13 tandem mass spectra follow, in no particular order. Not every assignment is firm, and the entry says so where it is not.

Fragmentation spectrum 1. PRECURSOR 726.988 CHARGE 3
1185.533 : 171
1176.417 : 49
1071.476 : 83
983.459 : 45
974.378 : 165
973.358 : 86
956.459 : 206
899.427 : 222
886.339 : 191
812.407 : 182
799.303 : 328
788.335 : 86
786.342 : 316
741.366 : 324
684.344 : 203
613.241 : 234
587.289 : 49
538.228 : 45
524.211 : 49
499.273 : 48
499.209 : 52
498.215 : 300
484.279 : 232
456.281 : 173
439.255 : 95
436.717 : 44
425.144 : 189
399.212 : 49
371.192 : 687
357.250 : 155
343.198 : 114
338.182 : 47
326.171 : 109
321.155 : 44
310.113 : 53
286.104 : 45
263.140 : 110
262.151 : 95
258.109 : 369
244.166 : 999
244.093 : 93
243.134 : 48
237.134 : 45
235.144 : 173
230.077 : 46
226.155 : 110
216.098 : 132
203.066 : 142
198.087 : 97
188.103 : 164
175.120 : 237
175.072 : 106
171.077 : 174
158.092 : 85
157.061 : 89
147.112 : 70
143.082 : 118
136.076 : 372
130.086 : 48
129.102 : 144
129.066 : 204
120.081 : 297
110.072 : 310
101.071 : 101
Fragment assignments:
y1 +R	175.12
y2 +S	262.15
y3 +H	399.21
y5 +ST	587.29
y6 +P	684.34
y7 +G	741.37
y7(2+)	371.19
y8 +A	812.41
y9 +S	899.43
y10 +G	956.46
y11 +D	1071.48
y12 +N	1185.53
b2 +NT	216.10
y1-NH3	158.09
b2-H2O	198.09
a2	188.10
Imm-Q	101.07
Imm-H	110.07
Imm-F	120.08
ID: NTTDQGMFVNDGSAGPSTHSR 99%
Modifications: none | Elemental formula: C87H135N29O35S | Bond coverage: 12 of 20 | Neutral mass: 2177.942 Da

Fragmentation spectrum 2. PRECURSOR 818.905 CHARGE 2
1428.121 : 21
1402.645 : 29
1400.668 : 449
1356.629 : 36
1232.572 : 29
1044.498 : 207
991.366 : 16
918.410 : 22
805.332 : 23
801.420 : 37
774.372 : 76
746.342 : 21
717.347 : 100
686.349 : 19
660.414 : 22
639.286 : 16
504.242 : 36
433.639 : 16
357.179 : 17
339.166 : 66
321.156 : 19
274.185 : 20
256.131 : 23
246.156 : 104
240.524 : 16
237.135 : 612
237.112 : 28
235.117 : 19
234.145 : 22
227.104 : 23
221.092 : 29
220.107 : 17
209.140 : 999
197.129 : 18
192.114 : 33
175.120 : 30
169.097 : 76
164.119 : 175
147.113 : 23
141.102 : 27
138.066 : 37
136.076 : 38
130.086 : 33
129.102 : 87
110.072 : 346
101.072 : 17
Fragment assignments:
y1 +R	175.12
y2 +A	246.16
y7	717.35
y10 +PET	1044.50
y12 +ST	1232.57
y14 +PA	1400.67
b2 +HV	237.14
a2	209.14
internal-PA-CO	141.10
internal-PA	169.10
internal-VP	197.13
internal-PE	227.10
internal-PAS	256.13
internal-PAST	357.18
Imm-H	110.07
ID: HVPASTPETPSTGEAR 90%
Modifications: none | Elemental formula: C68H109N21O26 | Bond coverage: 6 of 15 | Neutral mass: 1635.795 Da

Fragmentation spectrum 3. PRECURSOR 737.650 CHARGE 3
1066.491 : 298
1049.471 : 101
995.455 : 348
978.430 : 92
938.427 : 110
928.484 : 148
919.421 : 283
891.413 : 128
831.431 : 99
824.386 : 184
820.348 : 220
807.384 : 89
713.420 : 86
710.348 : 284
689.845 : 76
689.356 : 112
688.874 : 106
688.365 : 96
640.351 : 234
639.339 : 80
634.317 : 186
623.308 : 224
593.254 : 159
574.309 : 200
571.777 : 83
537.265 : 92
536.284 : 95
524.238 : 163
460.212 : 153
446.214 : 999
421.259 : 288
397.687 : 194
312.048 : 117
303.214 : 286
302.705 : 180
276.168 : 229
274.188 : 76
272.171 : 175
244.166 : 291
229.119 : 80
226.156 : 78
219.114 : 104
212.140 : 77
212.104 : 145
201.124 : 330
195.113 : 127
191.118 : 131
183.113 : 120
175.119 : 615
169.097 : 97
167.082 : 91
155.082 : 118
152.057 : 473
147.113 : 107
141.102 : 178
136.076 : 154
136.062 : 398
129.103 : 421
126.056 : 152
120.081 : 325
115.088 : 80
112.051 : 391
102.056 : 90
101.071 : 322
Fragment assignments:
y1 +R	175.12
y2 +V	274.19
y3 +F	421.26
y4 +D	536.28
y5 +S	623.31
y6 +S	710.35
y7 +N	824.39
y8 +N	938.43
y9 +G	995.46
y10 +A	1066.49
b2 +PP	195.11
b6	593.25
y9-NH3	978.43
y10-NH3	1049.47
b9-H3PO4	820.35
b10-H3PO4	919.42
Imm-Q	101.07
Imm-E	102.06
Imm-F	120.08
ID: PPPEGDSAS(ph)VQAGNNSSDFVR 55%; or PPPEGDS(ph)ASVQAGNNSSDFVR 45%
The peaks do not settle the modification site.
Neutral mass: 2209.928 Da

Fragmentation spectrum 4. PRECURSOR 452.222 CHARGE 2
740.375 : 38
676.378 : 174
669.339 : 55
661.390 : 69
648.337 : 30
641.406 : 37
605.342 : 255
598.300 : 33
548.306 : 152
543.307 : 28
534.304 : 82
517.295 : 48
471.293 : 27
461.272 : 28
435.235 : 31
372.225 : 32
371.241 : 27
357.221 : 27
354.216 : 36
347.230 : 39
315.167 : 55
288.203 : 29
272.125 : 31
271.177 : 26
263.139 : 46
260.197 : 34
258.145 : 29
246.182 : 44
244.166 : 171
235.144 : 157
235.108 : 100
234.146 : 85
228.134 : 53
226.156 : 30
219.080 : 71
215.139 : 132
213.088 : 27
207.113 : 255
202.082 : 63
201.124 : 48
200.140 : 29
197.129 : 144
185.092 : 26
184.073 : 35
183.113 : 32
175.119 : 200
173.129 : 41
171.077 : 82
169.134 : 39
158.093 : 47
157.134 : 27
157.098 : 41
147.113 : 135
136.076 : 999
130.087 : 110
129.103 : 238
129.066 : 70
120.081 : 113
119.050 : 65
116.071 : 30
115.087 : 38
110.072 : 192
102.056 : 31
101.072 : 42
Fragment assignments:
y1 +R	175.12
y2 +L	288.20
y3 +M(ox)	435.24
y4 +Y	598.30
y5 +A	669.34
y6 +A	740.38
b2 +YA	235.11
y1-NH3	158.09
y2-NH3	271.18
y3-CH4SO	371.24
y4-CH4SO	534.30
y5-CH4SO	605.34
y6-CH4SO	676.38
a2	207.11
Imm-Y	136.08
ID: YAAYM(ox)LR 99%
Modifications: oxidation on M5 | Elemental formula: C41H62N10O11S | Bond coverage: 6 of 6 | Neutral mass: 902.429 Da

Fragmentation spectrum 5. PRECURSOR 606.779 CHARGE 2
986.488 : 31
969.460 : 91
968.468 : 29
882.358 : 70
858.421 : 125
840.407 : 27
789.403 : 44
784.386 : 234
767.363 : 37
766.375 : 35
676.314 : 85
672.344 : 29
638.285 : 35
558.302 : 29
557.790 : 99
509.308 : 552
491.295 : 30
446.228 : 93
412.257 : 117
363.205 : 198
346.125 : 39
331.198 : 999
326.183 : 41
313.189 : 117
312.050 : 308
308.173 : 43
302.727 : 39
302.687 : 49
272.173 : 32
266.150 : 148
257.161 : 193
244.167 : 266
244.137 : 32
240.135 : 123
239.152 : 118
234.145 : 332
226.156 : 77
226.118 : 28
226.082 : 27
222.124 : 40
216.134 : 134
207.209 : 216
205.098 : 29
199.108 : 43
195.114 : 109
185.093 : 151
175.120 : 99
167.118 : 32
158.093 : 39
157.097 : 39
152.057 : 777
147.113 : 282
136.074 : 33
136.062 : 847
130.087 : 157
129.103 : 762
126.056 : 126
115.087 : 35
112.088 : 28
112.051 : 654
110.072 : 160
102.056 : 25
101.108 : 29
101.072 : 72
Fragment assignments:
y1 +K	147.11
y2 +S	234.15
y3 +P	331.20
y4 +D	446.23
y6 +TE	676.31
y7 +L	789.40
b2 +KQ	257.16
b5 +S(ph)LT	638.29
b7 +ED	882.36
y1-H2O	129.10
y1-NH3	130.09
y2-H2O	216.13
y3-H2O	313.19
y8-H3PO4	858.42
y9-H3PO4	986.49
b2-H2O	239.15
b2-NH3	240.14
b3-H3PO4	326.18
b7-H3PO4	784.39
b9-H3PO4	968.47
a1	101.11
parent-H3PO4(2+)	557.79
internal-TED	346.13
Imm-Q	101.07
Imm-E	102.06
ID: KQS(ph)LTEDPSK 99%
Modifications: phosphorylation on S3 | Elemental formula: C47H82N13O22P | Bond coverage: 8 of 9 | Neutral mass: 1211.543 Da

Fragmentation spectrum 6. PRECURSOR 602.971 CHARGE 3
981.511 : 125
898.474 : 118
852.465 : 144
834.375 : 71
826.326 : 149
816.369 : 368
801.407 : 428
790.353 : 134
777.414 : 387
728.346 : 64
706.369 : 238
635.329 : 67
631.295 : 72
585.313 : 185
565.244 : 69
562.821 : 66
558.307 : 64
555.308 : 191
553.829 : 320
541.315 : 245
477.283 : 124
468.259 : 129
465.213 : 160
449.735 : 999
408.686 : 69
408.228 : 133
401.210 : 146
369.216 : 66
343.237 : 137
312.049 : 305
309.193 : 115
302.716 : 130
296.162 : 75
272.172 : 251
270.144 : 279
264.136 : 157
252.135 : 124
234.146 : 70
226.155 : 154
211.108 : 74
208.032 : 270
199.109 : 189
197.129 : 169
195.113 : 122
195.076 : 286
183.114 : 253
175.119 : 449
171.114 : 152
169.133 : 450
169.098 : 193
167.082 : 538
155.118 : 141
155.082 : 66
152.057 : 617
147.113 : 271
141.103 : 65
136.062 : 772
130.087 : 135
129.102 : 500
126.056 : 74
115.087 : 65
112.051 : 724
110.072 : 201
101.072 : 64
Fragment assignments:
y1 +K	147.11
y7	706.37
y8 +A	777.41
b5	565.24
b8 +PAT	834.38
y1-H2O	129.10
y1-NH3	130.09
b8-H2O	816.37
b8-H2O(2+)	408.69
ID: TGT(ph)PKPATPVAGTSTNVK 65%; or TGTPKPAT(ph)PVAGTSTNVK 15%; or T(ph)GTPKPATPVAGTSTNVK 15%
The peaks do not settle the modification site.
Neutral mass: 1805.891 Da

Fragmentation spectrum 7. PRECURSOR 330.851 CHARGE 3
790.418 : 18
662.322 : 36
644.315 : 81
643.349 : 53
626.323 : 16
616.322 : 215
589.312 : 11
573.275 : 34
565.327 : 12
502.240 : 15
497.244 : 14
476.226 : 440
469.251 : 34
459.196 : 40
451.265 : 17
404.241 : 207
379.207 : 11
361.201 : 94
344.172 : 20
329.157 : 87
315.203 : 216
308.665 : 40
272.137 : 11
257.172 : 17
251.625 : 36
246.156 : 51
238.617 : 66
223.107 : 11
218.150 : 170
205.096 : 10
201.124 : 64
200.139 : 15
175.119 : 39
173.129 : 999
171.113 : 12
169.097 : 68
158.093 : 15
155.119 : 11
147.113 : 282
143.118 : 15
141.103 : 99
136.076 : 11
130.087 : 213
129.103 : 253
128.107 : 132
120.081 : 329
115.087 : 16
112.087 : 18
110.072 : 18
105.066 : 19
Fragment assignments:
y1 +K	147.11
y2 +A	218.15
y3 +P	315.20
y6 +GRD	643.35
y7 +F	790.42
b2 +SI	201.12
y1-H2O	129.10
y1-NH3	130.09
y2-H2O	200.14
y6-NH3	626.32
a2	173.13
internal-PA-CO	141.10
internal-PA	169.10
internal-FG	205.10
internal-RD	272.14
internal-GRD	329.16
internal-FGR	361.20
internal-FGRD	476.23
Imm-R-NH3	112.09
Imm-F	120.08
ID: SIFGRDPAK 99%
Modifications: none | Elemental formula: C44H71N13O13 | Bond coverage: 5 of 8 | Neutral mass: 989.531 Da

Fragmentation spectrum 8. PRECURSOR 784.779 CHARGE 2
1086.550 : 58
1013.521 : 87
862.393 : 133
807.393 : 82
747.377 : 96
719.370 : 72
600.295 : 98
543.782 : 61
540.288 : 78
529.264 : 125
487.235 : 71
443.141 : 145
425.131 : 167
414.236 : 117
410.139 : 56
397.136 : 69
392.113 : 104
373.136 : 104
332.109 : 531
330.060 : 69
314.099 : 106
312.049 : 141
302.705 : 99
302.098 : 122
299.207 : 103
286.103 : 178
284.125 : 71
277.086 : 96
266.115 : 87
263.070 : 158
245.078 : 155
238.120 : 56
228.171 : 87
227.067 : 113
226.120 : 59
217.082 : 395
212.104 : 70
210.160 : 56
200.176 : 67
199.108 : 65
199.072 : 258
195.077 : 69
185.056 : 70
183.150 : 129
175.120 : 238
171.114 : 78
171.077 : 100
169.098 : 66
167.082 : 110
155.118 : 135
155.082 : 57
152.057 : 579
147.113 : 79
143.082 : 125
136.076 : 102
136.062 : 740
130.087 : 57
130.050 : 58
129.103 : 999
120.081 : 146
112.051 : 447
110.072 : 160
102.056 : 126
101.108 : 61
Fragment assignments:
y1 +R	175.12
b2 +ED	245.08
b3 +G	302.10
b4 +A	373.14
b2-H2O	227.07
a1	102.06
a2	217.08
Imm-H	110.07
Imm-F	120.08
ID: EDGAIT(ph)HDM(ox)T(ph)FR 90%
Modifications: phosphorylation on T6, oxidation on M9 and phosphorylation on T10 | Elemental formula: C58H91N17O28P2S | Bond coverage: 4 of 11 | Neutral mass: 1567.543 Da

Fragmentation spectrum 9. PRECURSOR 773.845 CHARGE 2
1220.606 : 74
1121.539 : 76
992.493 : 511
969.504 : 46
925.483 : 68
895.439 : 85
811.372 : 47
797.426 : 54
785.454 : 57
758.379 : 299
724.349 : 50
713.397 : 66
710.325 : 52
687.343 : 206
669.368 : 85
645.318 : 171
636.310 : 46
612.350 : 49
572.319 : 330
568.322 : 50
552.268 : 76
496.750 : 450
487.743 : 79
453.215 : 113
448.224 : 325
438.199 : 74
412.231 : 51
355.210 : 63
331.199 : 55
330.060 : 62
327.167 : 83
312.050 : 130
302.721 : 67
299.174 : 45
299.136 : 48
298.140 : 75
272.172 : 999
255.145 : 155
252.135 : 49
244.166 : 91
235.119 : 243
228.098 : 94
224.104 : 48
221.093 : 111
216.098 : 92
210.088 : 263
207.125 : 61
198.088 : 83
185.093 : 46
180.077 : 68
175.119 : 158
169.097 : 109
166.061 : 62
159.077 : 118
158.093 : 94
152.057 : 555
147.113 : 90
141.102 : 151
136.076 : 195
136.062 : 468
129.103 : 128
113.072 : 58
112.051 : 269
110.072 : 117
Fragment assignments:
y1 +R	175.12
y2 +P	272.17
y6	710.33
y7 +T	811.37
b2 +YG	221.09
y1-NH3	158.09
y2-NH3	255.15
y3-H3PO4	355.21
y6-H3PO4	612.35
y7-H3PO4	713.40
y10-H3PO4	969.50
internal-GTG-H2O	198.09
internal-GTG	216.10
Imm-Y	136.08
ID: YGTGTGAQTGVTT(ph)PR 90%
Modifications: phosphorylation on T13 | Elemental formula: C61H100N19O26P | Bond coverage: 5 of 14 | Neutral mass: 1545.675 Da
Probable co-eluting peptide: ASS(ph)VEPHADGSGVPR, charge 2, m/z 773.34; its peaks: b2 159.08, y6 572.32, y7 687.34, y8 758.38, y9 895.44, y10 992.49, y11 1121.54, y12 1220.61

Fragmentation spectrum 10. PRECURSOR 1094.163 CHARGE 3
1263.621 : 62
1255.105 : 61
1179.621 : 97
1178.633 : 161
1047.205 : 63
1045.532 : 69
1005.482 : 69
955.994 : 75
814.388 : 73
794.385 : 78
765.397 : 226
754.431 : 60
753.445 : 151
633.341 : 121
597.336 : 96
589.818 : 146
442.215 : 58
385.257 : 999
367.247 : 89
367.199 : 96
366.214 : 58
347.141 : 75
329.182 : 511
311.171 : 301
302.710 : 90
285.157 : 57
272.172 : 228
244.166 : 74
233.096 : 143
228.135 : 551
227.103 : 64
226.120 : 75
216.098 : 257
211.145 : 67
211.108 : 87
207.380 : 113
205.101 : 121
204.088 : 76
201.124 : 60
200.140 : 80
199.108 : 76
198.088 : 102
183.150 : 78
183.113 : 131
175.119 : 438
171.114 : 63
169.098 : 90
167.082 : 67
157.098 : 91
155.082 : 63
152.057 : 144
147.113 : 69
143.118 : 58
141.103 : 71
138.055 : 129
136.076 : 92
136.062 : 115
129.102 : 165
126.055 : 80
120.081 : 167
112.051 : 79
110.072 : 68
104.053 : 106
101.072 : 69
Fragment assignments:
y1 +R	175.12
y3 +PL	385.26
y5 +PD	597.34
y6 +R	753.45
y10	1178.63
y10(2+)	589.82
y14(2+)	814.39
b2 +IN	228.14
b3 +T	329.18
y3-H2O	367.25
y14-H3PO4(2+)	765.40
y24-H3PO4(2+)	1255.11
b2-NH3	211.11
b3-H2O	311.17
b4-H2O	442.22
a2	200.14
internal-PG	155.08
internal-PL-CO	183.15
internal-NT-H2O	198.09
internal-TM-CO	205.10
internal-PL	211.15
internal-NT	216.10
internal-TM	233.10
internal-NTM	347.14
Imm-Q	101.07
Imm-M	104.05
ID: INTMVDSDAQVLAGAS(ph)PGNT(ph)PVNDRPDPLR 80%; or INTMVDS(ph)DAQVLAGASPGNT(ph)PVNDRPDPLR 10%
The peaks do not settle the modification site.
Neutral mass: 3279.467 Da

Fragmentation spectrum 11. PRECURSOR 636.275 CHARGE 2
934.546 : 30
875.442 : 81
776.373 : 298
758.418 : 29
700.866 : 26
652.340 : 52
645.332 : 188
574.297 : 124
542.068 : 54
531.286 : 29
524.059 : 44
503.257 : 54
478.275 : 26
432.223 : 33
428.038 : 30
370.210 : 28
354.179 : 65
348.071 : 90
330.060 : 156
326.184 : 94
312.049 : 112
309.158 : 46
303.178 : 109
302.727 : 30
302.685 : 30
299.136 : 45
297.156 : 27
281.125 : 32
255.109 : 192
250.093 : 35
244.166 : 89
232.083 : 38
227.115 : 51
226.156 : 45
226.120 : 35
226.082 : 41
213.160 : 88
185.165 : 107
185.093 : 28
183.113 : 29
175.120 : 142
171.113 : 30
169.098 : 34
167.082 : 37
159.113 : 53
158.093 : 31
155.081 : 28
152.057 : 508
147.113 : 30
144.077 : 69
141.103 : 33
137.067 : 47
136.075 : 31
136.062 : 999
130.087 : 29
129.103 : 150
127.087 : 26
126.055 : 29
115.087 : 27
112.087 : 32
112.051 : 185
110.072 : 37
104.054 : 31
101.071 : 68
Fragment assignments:
y1 +R	175.12
y2 +Q	303.18
y3 +E	432.22
y4 +A	503.26
y5 +A	574.30
y6 +A	645.33
y7 +M	776.37
y8 +V	875.44
y1-NH3	158.09
b3-H3PO4	299.14
Imm-Q	101.07
Imm-M	104.05
Imm-R-NH3	112.09
ID: TS(ph)QVMAAAEQR 75%; or T(ph)SQVMAAAEQR 20%
The peaks do not settle the modification site.
Neutral mass: 1270.535 Da

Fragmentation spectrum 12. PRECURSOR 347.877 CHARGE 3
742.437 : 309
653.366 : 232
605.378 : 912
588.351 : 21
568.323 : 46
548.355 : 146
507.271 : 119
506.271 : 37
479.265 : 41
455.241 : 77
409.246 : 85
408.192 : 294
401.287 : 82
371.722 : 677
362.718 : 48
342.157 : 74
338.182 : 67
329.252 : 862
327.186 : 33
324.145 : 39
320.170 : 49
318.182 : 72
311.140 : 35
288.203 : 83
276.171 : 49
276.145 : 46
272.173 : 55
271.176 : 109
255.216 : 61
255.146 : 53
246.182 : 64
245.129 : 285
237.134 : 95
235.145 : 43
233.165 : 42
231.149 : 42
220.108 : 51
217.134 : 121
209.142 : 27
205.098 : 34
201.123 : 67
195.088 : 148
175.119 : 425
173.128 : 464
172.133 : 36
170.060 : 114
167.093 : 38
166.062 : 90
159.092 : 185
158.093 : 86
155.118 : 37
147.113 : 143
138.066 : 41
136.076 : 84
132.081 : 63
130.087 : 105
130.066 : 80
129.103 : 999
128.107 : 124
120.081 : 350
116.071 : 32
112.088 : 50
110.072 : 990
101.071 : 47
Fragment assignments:
y1 +R	175.12
y2 +L	288.20
y3 +L	401.29
y4 +F	548.36
y5 +G	605.38
y6 +H	742.44
y6(2+)	371.72
b2 +VT	201.12
y1-NH3	158.09
y2-NH3	271.18
y5-NH3	588.35
a2	173.13
internal-HG-CO	167.09
internal-HG	195.09
internal-GF	205.10
internal-VH	237.13
internal-GFL	318.18
internal-TVH-H2O	320.17
internal-TVH	338.18
internal-HGF	342.16
internal-HGFL	455.24
Imm-H	110.07
Imm-R-NH3	112.09
Imm-F	120.08
ID: VTVHGFLLR 99%
Modifications: none | Elemental formula: C49H80N14O11 | Bond coverage: 7 of 8 | Neutral mass: 1040.609 Da

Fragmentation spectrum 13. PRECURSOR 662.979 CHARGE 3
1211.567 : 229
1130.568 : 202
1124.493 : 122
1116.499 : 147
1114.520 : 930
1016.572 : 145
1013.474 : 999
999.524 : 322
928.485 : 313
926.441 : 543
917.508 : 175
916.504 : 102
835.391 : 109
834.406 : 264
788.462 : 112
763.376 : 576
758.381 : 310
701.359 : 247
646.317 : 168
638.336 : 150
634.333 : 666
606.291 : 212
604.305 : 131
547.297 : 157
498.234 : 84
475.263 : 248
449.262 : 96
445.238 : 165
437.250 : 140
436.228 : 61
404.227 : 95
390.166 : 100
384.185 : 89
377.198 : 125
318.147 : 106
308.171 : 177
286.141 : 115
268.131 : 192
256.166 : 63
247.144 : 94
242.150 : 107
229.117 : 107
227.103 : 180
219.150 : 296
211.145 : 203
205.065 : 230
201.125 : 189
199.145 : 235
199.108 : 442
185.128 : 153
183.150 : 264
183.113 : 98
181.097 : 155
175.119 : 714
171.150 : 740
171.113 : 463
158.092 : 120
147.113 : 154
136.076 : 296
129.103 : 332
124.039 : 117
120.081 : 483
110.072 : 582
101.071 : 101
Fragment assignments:
y1 +R	175.12
y3 +QT	404.23
y4 +A	475.26
y5 +E	604.31
y6 +P	701.36
y7 +G	758.38
y9 +GL	928.49
y10 +A	999.52
y11 +M	1130.57
b2 +VV	199.15
y1-NH3	158.09
a2	171.15
internal-AGL	242.15
Imm-Q	101.07
Imm-H	110.07
ID: VVEMTC(cam)HMAGLGPEAQTR 99%
Modifications: carbamidomethylation on C6 | Elemental formula: C81H135N25O27S3 | Bond coverage: 10 of 17 | Neutral mass: 1985.915 Da

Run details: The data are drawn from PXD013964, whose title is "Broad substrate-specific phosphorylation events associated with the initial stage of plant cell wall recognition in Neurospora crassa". Species: Neurospora crassa. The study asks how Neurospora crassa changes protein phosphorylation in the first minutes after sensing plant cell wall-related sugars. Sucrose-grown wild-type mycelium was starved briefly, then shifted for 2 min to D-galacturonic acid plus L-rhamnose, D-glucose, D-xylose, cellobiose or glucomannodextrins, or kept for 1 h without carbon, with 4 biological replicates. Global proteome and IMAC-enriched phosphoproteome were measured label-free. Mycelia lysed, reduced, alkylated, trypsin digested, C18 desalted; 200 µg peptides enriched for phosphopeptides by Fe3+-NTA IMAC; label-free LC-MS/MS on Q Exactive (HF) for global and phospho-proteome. Digest: trypsin.